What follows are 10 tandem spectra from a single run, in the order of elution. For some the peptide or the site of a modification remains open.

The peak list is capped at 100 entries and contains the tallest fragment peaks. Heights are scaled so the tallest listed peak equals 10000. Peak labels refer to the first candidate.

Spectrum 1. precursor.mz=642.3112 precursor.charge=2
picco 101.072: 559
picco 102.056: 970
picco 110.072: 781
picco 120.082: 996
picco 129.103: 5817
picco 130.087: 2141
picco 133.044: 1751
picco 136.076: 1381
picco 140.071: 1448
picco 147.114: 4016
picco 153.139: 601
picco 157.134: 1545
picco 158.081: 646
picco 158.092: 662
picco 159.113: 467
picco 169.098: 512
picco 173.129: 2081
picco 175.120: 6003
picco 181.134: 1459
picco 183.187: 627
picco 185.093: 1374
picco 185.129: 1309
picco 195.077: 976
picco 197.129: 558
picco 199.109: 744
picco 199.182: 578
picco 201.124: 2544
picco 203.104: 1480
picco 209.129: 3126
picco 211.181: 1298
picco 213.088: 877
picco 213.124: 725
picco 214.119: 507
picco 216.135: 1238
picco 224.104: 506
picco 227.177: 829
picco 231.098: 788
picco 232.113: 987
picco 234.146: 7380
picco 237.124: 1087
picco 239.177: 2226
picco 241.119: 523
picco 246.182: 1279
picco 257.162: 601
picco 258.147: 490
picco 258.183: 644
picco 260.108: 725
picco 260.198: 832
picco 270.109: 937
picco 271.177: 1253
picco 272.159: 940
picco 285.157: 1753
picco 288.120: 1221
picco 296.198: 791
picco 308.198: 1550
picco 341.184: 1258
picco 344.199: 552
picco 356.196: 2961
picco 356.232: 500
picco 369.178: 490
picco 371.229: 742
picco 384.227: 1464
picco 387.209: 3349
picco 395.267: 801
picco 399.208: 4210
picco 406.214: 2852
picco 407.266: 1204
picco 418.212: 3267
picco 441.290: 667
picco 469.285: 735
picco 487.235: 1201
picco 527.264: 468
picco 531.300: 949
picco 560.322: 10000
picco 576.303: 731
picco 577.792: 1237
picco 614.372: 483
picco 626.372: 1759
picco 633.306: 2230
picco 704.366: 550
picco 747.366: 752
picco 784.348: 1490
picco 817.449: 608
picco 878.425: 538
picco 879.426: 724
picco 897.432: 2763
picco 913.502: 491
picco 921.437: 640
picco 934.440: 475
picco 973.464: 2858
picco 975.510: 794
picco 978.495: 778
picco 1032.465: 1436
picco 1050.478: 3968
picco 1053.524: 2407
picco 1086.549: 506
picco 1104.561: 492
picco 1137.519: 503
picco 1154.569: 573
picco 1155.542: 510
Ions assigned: a1 (102.056), y1-H2O (129.103), y1-NH3 (130.087), y1 (147.114), a2 (203.104), b2-H2O (213.088), y2-H2O (216.135), b2 (231.098), y2 (234.146), internal TGV (258.147), b3-H2O (270.109), b3 (288.120), b4-H2O (369.178), internal TGVI (371.229), internal GVIN (384.227), y10(2+) (527.264), y11(2+) (577.792), precursor-H2O(2+) (633.306), y7 (784.348), y8-H2O (879.426), y8 (897.432), y9-H2O (978.495), b10-H2O (1032.465), b10 (1050.478), y10 (1053.524), y11 (1154.569)
Proposed sequence: ETGVINLEGDSK and a sodium ion in place of a proton (+21.982 Da), position not fixed by the fragments - fairly high

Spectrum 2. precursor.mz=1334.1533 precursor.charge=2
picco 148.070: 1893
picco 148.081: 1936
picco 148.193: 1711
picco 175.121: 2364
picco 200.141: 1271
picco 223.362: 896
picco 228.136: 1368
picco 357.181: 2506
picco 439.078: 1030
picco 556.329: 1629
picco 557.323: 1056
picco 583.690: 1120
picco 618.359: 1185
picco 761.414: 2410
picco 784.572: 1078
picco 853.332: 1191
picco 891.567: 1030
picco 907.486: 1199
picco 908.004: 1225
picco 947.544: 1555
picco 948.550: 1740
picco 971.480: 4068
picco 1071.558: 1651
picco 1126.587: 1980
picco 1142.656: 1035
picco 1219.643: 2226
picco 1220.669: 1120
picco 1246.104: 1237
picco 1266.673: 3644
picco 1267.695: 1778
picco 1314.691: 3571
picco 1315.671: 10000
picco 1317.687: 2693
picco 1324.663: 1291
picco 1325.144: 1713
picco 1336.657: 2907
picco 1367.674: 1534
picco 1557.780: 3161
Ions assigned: y1 (175.121), a2 (200.141), b2 (228.136), b3 (357.181), y5 (556.329), y8 (971.480), y11 (1266.673), precursor-H2O(2+) (1324.663), precursor-NH3(2+) (1325.144)
Proposed sequence: NIEIEQNNTNETPVVHYDLNGPR as its M+1 isotope - fairly high

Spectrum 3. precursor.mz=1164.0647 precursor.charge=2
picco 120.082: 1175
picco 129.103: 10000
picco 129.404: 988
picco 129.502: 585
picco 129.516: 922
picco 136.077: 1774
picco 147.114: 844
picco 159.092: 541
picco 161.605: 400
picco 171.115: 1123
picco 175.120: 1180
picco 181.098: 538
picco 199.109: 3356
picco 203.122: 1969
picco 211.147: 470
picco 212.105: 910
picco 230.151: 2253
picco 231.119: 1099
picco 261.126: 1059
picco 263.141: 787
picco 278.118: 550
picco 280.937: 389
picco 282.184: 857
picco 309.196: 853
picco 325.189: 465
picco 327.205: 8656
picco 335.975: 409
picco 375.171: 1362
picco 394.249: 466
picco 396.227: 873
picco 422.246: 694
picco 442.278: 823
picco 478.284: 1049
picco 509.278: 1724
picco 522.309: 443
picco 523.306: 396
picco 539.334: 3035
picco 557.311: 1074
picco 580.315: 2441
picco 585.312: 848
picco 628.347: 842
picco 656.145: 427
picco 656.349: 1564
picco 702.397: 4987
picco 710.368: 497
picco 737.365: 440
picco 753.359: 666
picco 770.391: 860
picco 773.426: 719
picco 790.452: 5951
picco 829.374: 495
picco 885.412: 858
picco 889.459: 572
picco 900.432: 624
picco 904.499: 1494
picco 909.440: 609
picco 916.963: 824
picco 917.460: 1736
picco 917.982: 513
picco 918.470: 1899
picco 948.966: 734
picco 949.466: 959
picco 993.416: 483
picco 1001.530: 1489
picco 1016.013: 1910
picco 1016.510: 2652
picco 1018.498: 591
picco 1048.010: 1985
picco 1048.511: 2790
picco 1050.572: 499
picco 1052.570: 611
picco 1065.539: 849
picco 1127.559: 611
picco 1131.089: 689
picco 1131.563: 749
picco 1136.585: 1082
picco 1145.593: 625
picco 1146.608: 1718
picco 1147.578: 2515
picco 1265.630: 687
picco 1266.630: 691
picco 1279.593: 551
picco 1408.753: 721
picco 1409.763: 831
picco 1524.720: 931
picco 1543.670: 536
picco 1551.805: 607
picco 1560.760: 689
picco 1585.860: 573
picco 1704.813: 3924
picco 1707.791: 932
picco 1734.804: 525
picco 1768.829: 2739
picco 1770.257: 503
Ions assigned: immonium F (120.082), immonium Y (136.077), y1 (175.120), a2 (203.122), b2 (231.119), internal PTK-H2O (309.196), internal PTK (327.205), y4 (442.278), y5-NH3 (522.309), y5 (539.334), b5 (557.311), y6 (702.397), y16-CH4SO(2+) (916.963), y16-CH4SO(2+) 13C (917.460), y8 (918.470), y16(2+) (948.966), y16(2+) 13C (949.466), y18-CH4SO(2+) (1016.013), y18-CH4SO(2+) 13C (1016.510), y18(2+) (1048.010), y9-NH3 (1048.511), y9 (1065.539), y10 (1136.585), y11 (1265.630), y11 13C (1266.630), y13 (1524.720), y15-CH4SO (1704.813), y15 (1768.829)
Proposed sequence: MVPTKPM[+15.9949]C[+57.0215]VEAFTDYPPLGR as its M+2 isotope - high

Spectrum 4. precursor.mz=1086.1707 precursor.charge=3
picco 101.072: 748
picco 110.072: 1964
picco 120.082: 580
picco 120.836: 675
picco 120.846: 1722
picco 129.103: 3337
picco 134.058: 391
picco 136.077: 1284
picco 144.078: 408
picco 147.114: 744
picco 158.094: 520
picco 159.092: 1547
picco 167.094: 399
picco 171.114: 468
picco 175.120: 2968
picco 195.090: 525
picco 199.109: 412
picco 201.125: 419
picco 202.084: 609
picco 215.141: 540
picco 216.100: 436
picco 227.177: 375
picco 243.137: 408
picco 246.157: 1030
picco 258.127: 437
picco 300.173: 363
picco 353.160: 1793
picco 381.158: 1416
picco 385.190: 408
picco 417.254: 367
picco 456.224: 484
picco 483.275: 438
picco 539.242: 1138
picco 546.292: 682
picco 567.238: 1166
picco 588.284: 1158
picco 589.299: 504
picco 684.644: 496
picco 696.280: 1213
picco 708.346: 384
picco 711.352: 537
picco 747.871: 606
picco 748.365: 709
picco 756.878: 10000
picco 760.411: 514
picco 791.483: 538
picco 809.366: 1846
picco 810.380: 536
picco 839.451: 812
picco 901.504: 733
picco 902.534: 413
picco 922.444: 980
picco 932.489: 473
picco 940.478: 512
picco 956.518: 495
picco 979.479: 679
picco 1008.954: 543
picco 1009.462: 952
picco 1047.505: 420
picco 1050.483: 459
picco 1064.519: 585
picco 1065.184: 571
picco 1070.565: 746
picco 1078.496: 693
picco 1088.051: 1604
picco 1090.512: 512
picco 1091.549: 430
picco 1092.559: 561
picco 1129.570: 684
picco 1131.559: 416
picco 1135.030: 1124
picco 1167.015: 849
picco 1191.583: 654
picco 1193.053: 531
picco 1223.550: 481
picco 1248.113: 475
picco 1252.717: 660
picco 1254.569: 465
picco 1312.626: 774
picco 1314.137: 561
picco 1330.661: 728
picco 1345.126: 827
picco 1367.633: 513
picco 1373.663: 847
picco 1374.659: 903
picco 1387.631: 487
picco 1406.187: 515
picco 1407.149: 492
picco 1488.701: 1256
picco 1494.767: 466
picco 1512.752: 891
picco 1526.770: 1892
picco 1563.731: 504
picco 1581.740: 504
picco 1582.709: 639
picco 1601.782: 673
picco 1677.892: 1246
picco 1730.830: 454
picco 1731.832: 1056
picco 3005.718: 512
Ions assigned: immonium H (110.072), y1-NH3 (158.094), immonium W (159.092), y1 (175.120), a3 (216.100), y2 (246.157), a4 (353.160), b4 (381.158), a5 (539.242), b5 (567.238), b6 (696.280), y13(2+) (708.346), y14-H2O(2+) (747.871), y14-NH3(2+) (748.365), y14(2+) (756.878), y7 (760.411), b7 (809.366), b8 (922.444), y9 (932.489), b9 (979.479), y10 (1047.505), b10 (1092.559), y21-CH4SO(2+) (1135.030), y21(2+) (1167.015), y22(2+) (1223.550), y14-H2O (1494.767), y14 (1512.752)
Proposed sequence: GEGHWEILGIM[+15.9949]PC[+57.0215]MDPPRDDTAATVNEAR as its M+2 isotope - low; else GEGHWEILGIMPC[+57.0215]M[+15.9949]DPPRDDTAATVNEAR as its M+2 isotope - low

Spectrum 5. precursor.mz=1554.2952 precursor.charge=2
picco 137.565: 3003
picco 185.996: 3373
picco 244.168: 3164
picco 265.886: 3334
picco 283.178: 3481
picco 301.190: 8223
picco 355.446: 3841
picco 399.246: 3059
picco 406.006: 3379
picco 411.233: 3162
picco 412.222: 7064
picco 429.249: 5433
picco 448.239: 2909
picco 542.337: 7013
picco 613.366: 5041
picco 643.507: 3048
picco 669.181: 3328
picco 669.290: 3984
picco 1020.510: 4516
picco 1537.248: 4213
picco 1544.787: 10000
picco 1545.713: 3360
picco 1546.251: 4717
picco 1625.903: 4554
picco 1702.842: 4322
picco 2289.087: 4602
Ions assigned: y2 (244.168), y3-H2O (283.178), y3 (301.190), y4-NH3 (412.222), y4 (429.249), y5 (542.337), y6 (613.366), precursor-NH3(2+) (1544.787), y15 (1625.903)
Proposed sequence: FIKDEASQFNSVNHNTFEGTLLAIQGPK as its M+2 isotope - low

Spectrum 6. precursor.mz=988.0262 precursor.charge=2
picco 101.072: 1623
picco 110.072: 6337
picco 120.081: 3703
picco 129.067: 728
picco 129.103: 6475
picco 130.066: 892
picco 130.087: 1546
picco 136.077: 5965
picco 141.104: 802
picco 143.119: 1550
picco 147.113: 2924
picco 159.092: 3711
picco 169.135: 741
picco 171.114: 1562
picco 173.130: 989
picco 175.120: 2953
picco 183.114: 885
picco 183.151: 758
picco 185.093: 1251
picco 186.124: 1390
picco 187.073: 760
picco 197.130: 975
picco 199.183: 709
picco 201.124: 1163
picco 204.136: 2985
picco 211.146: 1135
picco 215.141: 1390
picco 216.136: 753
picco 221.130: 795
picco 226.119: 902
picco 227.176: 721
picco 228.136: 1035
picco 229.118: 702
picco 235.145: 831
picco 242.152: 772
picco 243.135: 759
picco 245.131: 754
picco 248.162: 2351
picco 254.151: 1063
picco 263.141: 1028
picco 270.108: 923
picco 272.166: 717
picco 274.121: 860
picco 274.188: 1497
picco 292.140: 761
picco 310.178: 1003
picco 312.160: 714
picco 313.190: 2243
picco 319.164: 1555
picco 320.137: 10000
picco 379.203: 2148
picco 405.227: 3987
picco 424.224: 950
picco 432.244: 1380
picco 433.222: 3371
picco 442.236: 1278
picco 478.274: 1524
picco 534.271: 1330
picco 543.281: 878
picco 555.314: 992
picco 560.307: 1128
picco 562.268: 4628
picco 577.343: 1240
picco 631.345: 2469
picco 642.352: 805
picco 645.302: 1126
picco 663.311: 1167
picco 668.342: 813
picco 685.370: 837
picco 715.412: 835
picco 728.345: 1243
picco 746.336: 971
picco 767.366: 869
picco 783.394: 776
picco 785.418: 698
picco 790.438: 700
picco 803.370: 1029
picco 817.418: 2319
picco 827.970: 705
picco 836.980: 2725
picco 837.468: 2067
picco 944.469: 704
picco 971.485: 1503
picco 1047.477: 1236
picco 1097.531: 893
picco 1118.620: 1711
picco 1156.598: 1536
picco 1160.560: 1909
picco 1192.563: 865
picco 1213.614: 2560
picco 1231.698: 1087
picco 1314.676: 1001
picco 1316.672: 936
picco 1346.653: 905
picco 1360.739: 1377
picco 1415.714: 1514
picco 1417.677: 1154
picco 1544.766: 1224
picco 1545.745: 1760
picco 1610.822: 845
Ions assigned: immonium Q (101.072), y1-H2O (129.103), y1-NH3 (130.087), y1 (147.113), immonium W (159.092), y2 (248.162), a2 (274.121), y3 (379.203), y4 (478.274), y5-NH3 (560.307), y5 (577.343), y7 (790.438), y15-H2O(2+) (827.970), y15(2+) (836.980), y10 (1118.620), y11 (1231.698), y12 (1360.739)
Proposed sequence: WDPSKEISLQNVVVMTK as its M+1 isotope - high

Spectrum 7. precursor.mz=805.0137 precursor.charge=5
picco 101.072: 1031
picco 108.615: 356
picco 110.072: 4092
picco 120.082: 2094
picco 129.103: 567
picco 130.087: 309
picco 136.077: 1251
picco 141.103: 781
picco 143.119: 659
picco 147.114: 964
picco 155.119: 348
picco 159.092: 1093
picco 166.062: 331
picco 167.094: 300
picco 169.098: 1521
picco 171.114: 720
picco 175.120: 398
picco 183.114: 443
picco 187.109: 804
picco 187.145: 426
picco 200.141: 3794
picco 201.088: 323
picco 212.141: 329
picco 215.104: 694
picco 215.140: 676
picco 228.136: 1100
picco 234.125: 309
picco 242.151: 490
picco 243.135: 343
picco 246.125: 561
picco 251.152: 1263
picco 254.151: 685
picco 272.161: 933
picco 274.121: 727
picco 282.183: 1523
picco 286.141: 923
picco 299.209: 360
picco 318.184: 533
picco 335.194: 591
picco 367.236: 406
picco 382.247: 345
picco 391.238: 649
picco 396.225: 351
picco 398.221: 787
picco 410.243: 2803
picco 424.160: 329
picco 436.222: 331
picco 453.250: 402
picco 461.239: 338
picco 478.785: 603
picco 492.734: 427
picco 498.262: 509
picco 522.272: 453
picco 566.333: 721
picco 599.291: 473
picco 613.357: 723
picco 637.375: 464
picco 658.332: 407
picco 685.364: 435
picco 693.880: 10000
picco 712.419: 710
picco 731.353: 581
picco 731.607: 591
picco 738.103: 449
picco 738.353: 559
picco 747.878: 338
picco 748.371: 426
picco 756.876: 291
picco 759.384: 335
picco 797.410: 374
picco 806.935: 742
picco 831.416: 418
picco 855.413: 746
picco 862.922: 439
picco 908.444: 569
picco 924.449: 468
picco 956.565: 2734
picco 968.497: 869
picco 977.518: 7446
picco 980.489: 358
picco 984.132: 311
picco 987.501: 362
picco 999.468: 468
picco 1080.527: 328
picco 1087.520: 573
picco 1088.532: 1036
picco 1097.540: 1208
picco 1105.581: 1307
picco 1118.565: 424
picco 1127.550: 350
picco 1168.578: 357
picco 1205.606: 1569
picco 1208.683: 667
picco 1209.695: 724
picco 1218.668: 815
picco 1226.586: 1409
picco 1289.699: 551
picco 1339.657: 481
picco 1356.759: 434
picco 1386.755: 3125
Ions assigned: immonium H (110.072), immonium F (120.082), y1-H2O (129.103), y1-NH3 (130.087), y1 (147.114), a2 (187.109), b2 (215.104), b3 (286.141), y3 (391.238), y9(2+) (478.785), b5 (522.272), b7 (748.371), b16(2+) (862.922), y9 (956.565), b9 (999.468)
Proposed sequence: DVAVHPENHPDSVLVDVREPTEFGDGHIPGALNIPFK as its M+3 isotope - fairly high

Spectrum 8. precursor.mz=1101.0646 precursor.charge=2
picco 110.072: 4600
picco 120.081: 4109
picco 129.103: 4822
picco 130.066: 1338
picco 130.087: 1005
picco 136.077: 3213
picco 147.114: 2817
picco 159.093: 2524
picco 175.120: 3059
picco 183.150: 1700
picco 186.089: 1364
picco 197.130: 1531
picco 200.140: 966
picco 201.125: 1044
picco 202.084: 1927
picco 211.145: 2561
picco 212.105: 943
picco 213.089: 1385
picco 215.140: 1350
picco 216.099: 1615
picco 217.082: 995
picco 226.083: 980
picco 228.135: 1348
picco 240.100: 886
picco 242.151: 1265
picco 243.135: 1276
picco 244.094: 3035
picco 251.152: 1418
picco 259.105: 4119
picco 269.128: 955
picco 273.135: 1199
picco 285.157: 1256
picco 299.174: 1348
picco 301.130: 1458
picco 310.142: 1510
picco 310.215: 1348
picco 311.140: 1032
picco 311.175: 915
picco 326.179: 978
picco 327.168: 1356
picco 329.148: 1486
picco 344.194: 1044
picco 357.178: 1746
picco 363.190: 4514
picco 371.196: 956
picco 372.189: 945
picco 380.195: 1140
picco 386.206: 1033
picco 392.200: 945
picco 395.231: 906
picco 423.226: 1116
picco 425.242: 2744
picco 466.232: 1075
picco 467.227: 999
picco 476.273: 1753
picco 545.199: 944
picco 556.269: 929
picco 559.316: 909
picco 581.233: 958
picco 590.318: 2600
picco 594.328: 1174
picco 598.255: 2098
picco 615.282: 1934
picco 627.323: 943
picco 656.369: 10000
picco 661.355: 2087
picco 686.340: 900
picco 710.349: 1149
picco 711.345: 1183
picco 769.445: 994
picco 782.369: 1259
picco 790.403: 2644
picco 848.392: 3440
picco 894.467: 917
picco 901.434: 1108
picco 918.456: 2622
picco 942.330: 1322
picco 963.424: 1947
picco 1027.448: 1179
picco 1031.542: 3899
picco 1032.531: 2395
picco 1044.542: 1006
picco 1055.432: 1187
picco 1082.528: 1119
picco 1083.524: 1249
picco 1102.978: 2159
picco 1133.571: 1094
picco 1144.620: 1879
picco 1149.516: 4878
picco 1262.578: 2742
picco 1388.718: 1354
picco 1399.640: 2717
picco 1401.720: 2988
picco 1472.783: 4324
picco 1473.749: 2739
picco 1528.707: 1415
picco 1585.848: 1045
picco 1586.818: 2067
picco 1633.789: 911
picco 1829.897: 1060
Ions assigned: y1-H2O (129.103), y1-NH3 (130.087), y1 (147.114), b2 (202.084), b3 (259.105), internal NGL (285.157), internal ANI (299.174), internal AEQ-H2O (311.140), internal AEQ (329.148), a4 (344.194), internal LNE (357.178), y3 (363.190), internal EQI (371.196), b4 (372.189), internal ANIS (386.206), y4 (476.273), y5 (590.318), b6-NH3 (598.255), b6 (615.282), y6 (661.355), b7-H2O (710.349), b7-NH3 (711.345), b8-NH3 (782.369), y7 (790.403), y8-NH3 (901.434), y8 (918.456), y9 (1031.542), y10 (1144.620), y12 (1401.720), y13 (1472.783), y14 (1585.848)
Proposed sequence: SNGLNELAEQILQEANISEK as its M+1 isotope - high

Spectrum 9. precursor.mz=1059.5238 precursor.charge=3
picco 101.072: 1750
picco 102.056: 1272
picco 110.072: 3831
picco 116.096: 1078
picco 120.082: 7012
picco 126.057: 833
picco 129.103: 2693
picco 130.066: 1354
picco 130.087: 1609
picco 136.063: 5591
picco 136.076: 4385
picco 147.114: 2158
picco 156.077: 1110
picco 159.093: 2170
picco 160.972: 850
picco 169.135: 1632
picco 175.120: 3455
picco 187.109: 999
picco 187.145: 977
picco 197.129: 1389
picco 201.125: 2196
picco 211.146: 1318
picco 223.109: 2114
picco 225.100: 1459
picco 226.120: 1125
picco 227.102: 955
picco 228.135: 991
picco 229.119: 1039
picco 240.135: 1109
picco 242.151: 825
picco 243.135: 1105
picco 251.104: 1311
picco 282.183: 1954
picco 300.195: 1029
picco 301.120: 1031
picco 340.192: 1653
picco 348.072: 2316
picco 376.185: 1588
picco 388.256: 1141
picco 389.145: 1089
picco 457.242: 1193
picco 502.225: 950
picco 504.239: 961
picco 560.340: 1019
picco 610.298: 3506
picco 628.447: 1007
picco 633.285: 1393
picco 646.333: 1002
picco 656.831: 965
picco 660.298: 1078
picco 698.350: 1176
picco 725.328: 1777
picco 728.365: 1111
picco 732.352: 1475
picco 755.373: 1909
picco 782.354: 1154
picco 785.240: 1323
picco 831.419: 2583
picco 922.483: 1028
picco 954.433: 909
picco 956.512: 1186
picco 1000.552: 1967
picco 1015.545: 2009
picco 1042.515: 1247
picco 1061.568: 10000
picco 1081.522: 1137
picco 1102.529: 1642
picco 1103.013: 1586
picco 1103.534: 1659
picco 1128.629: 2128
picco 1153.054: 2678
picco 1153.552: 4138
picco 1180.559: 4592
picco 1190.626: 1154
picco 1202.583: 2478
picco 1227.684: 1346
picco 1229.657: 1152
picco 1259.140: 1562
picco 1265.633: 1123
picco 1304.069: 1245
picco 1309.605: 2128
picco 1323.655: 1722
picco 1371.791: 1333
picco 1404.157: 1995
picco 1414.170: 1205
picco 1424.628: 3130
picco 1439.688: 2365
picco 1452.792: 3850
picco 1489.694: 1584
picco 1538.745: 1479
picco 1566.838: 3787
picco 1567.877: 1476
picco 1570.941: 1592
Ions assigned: immonium E (102.056), immonium F (120.082), immonium Y (136.076), y1 (175.120), b2 (187.109), b3-H2O (282.183), b3 (300.195), y5 (610.298), b6 (660.298), y6 (725.328), b7-H2O (755.373), b10-H2O (1042.515), y20(2+) (1102.529), y21(2+) (1153.054), y21(2+) 13C (1153.552), y11 (1180.559), y22(2+) (1202.583), y23(2+) (1259.140), y12 (1309.605), y24(2+) (1323.655), b14-H2O (1452.792)
Proposed sequence: VSIAC[+57.0215]ELVTSPSILFLDEPTSGLDSYNAR with a sodium ion in place of a proton (+21.982 Da); the site is not settled - low

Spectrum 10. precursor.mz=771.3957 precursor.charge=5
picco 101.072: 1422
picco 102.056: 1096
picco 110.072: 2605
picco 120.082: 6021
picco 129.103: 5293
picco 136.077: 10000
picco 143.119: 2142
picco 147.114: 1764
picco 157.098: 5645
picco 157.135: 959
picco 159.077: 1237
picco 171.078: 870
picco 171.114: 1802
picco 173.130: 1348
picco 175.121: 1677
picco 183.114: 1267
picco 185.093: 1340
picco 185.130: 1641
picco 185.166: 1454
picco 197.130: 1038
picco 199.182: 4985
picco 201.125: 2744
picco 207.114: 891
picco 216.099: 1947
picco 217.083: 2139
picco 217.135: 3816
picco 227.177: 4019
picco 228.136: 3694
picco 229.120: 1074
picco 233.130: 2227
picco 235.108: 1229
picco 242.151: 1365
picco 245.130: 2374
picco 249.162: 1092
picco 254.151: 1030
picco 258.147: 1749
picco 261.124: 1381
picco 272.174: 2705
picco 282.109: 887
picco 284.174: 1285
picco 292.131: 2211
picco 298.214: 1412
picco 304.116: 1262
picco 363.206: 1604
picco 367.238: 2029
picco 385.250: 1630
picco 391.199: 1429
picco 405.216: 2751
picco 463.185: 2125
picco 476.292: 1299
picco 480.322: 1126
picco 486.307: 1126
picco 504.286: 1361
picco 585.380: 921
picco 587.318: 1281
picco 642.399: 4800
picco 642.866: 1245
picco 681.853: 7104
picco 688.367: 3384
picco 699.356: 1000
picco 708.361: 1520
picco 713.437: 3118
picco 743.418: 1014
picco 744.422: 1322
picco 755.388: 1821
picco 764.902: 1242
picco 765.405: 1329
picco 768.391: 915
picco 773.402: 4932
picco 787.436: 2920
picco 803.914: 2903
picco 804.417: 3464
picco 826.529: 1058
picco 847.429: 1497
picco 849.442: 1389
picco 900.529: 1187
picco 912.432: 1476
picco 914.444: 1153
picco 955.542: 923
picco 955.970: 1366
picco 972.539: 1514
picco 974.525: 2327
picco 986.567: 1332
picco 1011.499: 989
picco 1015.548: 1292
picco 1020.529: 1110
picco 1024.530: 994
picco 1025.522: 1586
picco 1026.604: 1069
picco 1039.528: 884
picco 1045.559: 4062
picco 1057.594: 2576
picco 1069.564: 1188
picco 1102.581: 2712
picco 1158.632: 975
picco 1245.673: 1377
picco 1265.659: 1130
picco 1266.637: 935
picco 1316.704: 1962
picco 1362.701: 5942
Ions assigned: immonium H (110.072), immonium F (120.082), a2 (129.103), immonium Y (136.077), y1 (147.114), b2 (157.098), internal SAG (216.099), b3 (228.136), internal ISG (258.147), y2 (284.174), internal GAY (292.131), internal TDS (304.116), a4 (363.206), b4 (391.199), internal GAYL (405.216), internal PYSD (463.185), a5 (476.292), b5 (504.286), y5 (587.318), y12(2+) (681.853), y6 (688.367), b14-H2O(2+) (699.356), b14(2+) (708.361), y13(2+) (755.388), b15(2+) (764.902), b15(2+) 13C (765.405), y7 (787.436), y14(2+) (803.914), y14(2+) 13C (804.417), y15(2+) (847.429), y8 (900.529), y9 (1015.548), y10 (1102.581), y12 (1362.701)
Proposed sequence: VGAYLLSDMAHISGLVSAGVTDSPFPYSDIVTTTTHK as its M+2 isotope - high

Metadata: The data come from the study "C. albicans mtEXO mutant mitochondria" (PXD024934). The sample derives from Candida albicans. Conditions of this sample: material: isolated mitochondria; extract: FASP trypsin digest. Enzyme: trypsin. Fragmentation by HCD; spectra measured on LTQ Orbitrap Elite.